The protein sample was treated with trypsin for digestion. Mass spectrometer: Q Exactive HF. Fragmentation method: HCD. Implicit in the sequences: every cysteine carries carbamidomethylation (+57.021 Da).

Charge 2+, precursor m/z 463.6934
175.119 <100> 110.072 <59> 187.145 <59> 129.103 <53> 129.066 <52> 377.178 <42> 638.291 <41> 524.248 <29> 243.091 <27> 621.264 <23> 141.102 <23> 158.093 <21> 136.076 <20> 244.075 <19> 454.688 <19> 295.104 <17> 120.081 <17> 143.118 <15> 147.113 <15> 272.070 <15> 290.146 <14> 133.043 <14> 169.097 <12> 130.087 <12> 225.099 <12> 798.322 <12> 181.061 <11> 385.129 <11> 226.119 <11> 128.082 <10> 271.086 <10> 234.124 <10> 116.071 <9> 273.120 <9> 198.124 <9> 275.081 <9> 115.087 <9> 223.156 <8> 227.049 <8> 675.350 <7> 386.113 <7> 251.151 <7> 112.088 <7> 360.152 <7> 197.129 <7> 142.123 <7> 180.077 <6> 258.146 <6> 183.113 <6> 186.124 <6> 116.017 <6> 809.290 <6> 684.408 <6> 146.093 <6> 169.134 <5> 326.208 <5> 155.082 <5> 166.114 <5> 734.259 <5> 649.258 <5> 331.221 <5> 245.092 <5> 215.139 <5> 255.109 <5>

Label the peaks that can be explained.
175.119 (y1+), 377.178 (y3+), 638.291 (y5+), 524.248 (y4+), 621.264 (y5-NH3+), 158.093 (y1-NH3+), 454.688 (precursor-H2O++), 120.081 (immonium F), 272.070 (b2-NH3+), 290.146 (y2+), 133.043 (immonium C(cam)), 798.322 (y6+), 385.129 (b3-H2O+), 271.086 (b2-H2O+), 273.120 (y2-NH3+), 386.113 (b3-NH3+), 112.088 (immonium R-NH3), 360.152 (y3-NH3+), 734.259 (b6-H2O+)

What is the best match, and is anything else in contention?
1) QCNFSDR: almost certain, 99%

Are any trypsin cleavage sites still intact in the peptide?
No site was missed.